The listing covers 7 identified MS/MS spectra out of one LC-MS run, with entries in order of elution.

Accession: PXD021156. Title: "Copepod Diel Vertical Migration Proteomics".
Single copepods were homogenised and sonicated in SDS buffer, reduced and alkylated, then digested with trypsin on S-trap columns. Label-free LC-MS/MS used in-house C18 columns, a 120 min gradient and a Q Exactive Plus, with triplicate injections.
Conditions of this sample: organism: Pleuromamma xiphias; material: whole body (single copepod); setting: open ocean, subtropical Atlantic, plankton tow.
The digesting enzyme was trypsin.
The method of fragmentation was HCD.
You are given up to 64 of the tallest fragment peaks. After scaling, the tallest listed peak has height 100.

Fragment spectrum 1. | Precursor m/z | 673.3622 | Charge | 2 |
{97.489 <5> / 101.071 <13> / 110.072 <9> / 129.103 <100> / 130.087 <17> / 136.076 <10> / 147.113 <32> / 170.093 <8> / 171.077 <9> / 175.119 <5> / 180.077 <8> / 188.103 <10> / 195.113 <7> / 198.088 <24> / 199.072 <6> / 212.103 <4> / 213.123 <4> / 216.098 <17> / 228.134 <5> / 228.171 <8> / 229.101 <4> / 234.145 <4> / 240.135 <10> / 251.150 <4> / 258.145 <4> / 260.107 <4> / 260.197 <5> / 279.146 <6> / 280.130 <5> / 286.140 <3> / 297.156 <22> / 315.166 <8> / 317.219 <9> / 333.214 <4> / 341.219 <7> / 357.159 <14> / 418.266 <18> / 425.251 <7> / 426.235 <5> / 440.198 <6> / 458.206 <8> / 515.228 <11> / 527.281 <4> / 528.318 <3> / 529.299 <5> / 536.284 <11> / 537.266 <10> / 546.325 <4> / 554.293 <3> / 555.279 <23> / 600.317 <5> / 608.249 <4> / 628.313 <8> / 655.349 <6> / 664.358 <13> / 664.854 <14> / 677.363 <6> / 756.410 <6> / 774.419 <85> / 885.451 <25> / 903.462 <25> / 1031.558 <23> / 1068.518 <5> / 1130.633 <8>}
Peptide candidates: {"QSVKEPMQTGIK": "99%"}
Modifications: none
Formula: C57H100N16O19S
Share of listed intensity explained: 80%
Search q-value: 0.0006
Order not shown by the fragments: Q1-S2
Identified fragments:
a1	101.071
y1-H2O	129.103
y1-NH3	130.087
y1	147.113
a2	188.103
b2-H2O	198.088
b2-NH3	199.072
b2	216.098
internal VK	228.171
internal PM	229.101
internal KE-H2O	240.135
internal KE	258.145
internal MQ	260.107
y2	260.197
b3-H2O	297.156
b3	315.166
y3	317.219
internal PMQ	357.159
y4	418.266
b4-H2O	425.251
b4-NH3	426.235
internal PMQT	458.206
internal PMQTG	515.228
y5-H2O	528.318
y5-NH3	529.299
y5	546.325
b5-H2O	554.293
b5-NH3	555.279
internal PMQTGI	628.313
parent-H2O++	664.358
parent-NH3++	664.854
y6	677.363
y7-H2O	756.410
y7	774.419
y8-H2O	885.451
y8	903.462
y9	1031.558
b10-H2O	1068.518
y10	1130.633

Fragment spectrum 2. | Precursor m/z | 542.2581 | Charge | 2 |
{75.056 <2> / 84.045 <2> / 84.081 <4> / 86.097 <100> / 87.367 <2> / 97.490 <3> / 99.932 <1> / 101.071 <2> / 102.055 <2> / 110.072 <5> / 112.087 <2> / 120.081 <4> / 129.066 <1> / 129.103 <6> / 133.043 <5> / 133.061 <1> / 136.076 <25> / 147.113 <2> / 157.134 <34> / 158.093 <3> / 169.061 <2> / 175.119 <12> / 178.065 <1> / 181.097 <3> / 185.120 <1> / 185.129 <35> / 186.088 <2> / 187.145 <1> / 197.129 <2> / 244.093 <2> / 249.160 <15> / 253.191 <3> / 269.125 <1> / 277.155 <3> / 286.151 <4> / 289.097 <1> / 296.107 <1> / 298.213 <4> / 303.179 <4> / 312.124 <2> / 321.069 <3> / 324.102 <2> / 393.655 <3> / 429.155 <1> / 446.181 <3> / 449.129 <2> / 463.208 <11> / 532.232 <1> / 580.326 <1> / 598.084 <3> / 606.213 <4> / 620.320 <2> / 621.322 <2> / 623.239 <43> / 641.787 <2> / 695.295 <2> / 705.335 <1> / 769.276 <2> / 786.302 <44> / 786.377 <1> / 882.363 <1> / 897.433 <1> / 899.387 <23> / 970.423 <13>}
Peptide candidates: {"LALYC[+57.0215]C[+57.0215]QR": "99%"}
Modifications: carbamidomethylation on C5 and carbamidomethylation on C6
Formula: C45H74N14O13S2
Share of listed intensity explained: 85%
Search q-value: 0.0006
Order not shown by the fragments: none
Identified fragments:
imm Q-NH3	84.045
imm L/I	86.097
imm Q	101.071
imm R-NH3	112.087
imm C(cam)	133.043
imm Y	136.076
a2	157.134
y1-NH3	158.093
y1	175.119
b2	185.129
internal LY-CO	249.160
internal LY	277.155
y2-NH3	286.151
internal C[+57.0215]Q	289.097
internal YC[+57.0215]-CO	296.107
b3	298.213
y2	303.179
y4++	312.124
internal C[+57.0215]C[+57.0215]	321.069
internal YC[+57.0215]	324.102
y5++	393.655
y3-NH3	446.181
internal C[+57.0215]C[+57.0215]Q	449.129
y3	463.208
y4-NH3	606.213
y4	623.239
y5-NH3	769.276
y5	786.302
y6-NH3	882.363
y6	899.387
y7	970.423

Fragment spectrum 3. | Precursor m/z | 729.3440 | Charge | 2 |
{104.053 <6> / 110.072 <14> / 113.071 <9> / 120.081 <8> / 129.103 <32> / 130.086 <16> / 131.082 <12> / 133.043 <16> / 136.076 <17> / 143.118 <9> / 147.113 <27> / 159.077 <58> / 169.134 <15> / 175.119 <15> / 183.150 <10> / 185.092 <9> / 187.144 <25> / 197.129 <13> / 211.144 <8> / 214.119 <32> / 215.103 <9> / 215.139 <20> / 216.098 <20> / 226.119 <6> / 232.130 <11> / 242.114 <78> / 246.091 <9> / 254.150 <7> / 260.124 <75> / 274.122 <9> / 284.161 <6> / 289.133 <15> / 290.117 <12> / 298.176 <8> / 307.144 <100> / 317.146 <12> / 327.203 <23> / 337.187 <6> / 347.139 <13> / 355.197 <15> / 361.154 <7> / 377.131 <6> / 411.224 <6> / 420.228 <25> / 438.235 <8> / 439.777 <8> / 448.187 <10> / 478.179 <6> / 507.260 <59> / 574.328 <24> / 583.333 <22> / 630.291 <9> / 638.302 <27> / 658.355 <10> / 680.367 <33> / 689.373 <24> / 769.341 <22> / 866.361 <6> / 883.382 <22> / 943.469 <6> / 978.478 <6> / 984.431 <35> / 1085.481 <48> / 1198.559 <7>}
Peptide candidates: {"TGTLTTNMMSIC[+57.0215]K": "99%"}
Modifications: carbamidomethylation on C12
Formula: C58H104N16O21S3
Share of listed intensity explained: 70%
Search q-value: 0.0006
Order not shown by the fragments: T1-G2
Identified fragments:
imm M	104.053
y1-H2O	129.103
y1-NH3	130.086
a2	131.082
imm C(cam)	133.043
y1	147.113
b2	159.077
internal TL-CO	187.144
internal TL-H2O	197.129
internal TL	215.139
internal TN	216.098
a3	232.130
b3-H2O	242.114
internal NM	246.091
b3	260.124
internal IC[+57.0215]	274.122
y2-H2O	289.133
y2-NH3	290.117
y2	307.144
internal TTN	317.146
internal TNM	347.139
b4-H2O	355.197
internal SIC[+57.0215]	361.154
internal NMM	377.131
y3	420.228
internal TTNM	448.187
internal TNMM	478.179
y4	507.260
y5	638.302
y6	769.341
y7-NH3	866.361
y7	883.382
y8	984.431
y9	1085.481
y10	1198.559

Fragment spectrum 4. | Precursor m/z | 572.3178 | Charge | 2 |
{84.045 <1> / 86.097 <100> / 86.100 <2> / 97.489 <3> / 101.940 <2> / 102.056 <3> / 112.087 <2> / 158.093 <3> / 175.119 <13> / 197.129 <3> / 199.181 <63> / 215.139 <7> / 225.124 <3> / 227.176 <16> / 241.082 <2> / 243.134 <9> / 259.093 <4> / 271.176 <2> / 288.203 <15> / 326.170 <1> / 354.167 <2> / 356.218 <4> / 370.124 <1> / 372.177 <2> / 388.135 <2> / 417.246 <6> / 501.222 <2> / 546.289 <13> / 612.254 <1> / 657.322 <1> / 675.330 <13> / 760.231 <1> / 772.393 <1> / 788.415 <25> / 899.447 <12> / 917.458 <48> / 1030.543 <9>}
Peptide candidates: {"IIELEEELR": "99%"}
Modifications: none
Formula: C50H86N12O18
Share of listed intensity explained: 96%
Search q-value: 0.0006
Order not shown by the fragments: none
Identified fragments:
imm E-H2O	84.045
imm L/I	86.097
imm E	102.056
imm R-NH3	112.087
y1-NH3	158.093
y1	175.119
a2	199.181
internal IE-CO	215.139
internal IE-H2O	225.124
b2	227.176
internal EE-H2O	241.082
internal IE	243.134
internal EE	259.093
y2-NH3	271.176
y2	288.203
internal ELE-H2O	354.167
b3	356.218
internal EEE-H2O	370.124
internal ELE	372.177
internal EEE	388.135
y3	417.246
internal ELEE	501.222
y4	546.289
y5-H2O	657.322
y5	675.330
y6	788.415
y7-H2O	899.447
y7	917.458
y8	1030.543

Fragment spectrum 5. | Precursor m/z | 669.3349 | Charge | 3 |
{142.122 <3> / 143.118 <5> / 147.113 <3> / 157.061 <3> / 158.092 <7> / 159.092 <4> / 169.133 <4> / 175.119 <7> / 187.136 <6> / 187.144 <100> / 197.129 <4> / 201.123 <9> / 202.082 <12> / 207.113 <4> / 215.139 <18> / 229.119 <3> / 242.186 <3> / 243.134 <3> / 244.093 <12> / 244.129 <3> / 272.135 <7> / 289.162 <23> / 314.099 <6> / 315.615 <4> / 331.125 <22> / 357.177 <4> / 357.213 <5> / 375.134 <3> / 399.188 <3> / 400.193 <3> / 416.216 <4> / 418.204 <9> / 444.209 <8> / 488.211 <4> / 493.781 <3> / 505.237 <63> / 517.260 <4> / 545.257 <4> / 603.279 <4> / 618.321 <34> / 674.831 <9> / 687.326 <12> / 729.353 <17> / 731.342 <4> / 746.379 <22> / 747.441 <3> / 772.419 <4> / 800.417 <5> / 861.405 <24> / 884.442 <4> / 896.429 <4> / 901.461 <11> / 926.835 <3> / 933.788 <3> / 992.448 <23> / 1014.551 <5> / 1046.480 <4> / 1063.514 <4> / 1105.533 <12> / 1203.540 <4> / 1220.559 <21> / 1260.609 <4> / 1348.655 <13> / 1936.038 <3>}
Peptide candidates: {"TLSNEIKDIMDQISEGGR": "99%"}
Modifications: none
Formula: C82H140N24O32S
Share of listed intensity explained: 86%
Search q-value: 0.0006
Order not shown by the fragments: T1-L2, S3-N4
Identified fragments:
y1-NH3	158.092
y1	175.119
a2	187.144
b2-H2O	197.129
internal LS	201.123
internal SN	202.082
b2	215.139
internal DI	229.119
internal IK	242.186
internal EI	243.134
internal NE	244.093
internal KD	244.129
y3-NH3	272.135
y3	289.162
internal SNE	331.125
internal NEI	357.177
internal IKD	357.213
internal MDQ	375.134
b4-NH3	399.188
y4-H2O	400.193
b4	416.216
y4	418.204
internal LSNE	444.209
y5-NH3	488.211
y5	505.237
a5	517.260
b5	545.257
y6	618.321
y12++	674.831
y7-NH3	729.353
y7	746.379
y8	861.405
b8-NH3	884.442
y16++	896.429
b8	901.461
y9	992.448
b9	1014.551
y10	1105.533
y11-NH3	1203.540
y11	1220.559
b11	1260.609
y12	1348.655

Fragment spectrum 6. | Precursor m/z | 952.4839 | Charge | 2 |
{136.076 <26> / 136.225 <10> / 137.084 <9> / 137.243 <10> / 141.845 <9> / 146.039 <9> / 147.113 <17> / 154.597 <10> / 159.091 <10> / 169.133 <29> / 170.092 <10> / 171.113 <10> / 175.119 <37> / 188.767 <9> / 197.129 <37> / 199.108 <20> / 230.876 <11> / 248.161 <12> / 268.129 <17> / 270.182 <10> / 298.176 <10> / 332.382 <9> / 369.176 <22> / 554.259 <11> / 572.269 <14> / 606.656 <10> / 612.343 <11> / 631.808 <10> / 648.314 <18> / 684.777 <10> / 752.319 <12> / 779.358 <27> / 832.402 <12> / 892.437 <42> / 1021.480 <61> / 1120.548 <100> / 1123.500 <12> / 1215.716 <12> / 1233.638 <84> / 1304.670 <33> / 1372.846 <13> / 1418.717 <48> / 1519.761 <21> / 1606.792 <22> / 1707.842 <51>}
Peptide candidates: {"VPTSTNALVELMNMVER": "99%"}
Modifications: none
Formula: C80H138N22O27S2
Share of listed intensity explained: 68%
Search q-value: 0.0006
Order not shown by the fragments: V1-P2, N13-E16
Identified fragments:
a2	169.133
internal PT-CO	171.113
y1	175.119
b2	197.129
internal PT	199.108
a3	270.182
b3	298.176
internal PTSTNA	572.269
y5	648.314
y6	779.358
y7	892.437
y8	1021.480
y9	1120.548
y10	1233.638
y11	1304.670
y12	1418.717
y13	1519.761
y14	1606.792
y15	1707.842

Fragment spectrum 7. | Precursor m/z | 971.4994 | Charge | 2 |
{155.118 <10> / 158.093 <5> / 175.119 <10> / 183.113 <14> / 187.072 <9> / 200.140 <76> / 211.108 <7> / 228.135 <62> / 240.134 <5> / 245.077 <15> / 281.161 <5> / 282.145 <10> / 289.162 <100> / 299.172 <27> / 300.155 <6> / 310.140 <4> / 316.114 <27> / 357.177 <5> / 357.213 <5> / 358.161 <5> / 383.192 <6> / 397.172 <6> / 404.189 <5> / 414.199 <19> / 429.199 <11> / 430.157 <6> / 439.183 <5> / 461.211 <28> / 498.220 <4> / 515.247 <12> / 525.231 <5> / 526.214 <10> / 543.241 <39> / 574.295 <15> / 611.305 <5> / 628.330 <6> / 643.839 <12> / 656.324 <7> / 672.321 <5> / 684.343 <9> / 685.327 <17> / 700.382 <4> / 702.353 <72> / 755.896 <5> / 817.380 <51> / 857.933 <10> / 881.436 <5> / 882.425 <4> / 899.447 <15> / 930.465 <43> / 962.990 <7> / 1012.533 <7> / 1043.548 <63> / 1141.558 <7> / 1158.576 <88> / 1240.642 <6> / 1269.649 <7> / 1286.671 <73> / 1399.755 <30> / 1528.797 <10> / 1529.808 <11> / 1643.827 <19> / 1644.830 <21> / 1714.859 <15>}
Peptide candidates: {"NLADEIKDLLDQLGDGGR": "99%"}
Modifications: none
Formula: C81H136N24O31
Share of listed intensity explained: 95%
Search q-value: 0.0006
Order not shown by the fragments: N1-L2
Identified fragments:
y1-NH3	158.093
y1	175.119
internal AD	187.072
a2	200.140
b2-NH3	211.108
b2	228.135
internal DE	245.077
b3-H2O	281.161
b3-NH3	282.145
y3	289.162
b3	299.172
internal LAD	300.155
internal ADE	316.114
internal LDQ	357.177
internal IKD	357.213
internal DEI	358.161
b4-NH3	397.172
y4	404.189
b4	414.199
internal LADE	429.199
y5	461.211
a5	515.247
b5-H2O	525.231
b5-NH3	526.214
b5	543.241
y6	574.295
a6	628.330
y12++	643.839
b6	656.324
y7-H2O	684.343
y7-NH3	685.327
y13++	700.382
y7	702.353
y14-H2O++	755.896
y8	817.380
y16++	857.933
b8-H2O	881.436
b8-NH3	882.425
b8	899.447
y9	930.465
parent-NH3++	962.990
b9	1012.533
y10	1043.548
y11-NH3	1141.558
y11	1158.576
b11	1240.642
y12-NH3	1269.649
y12	1286.671
y13	1399.755
y14	1528.797
y14 isotope	1529.808
y15	1643.827
y15 isotope	1644.830
y16	1714.859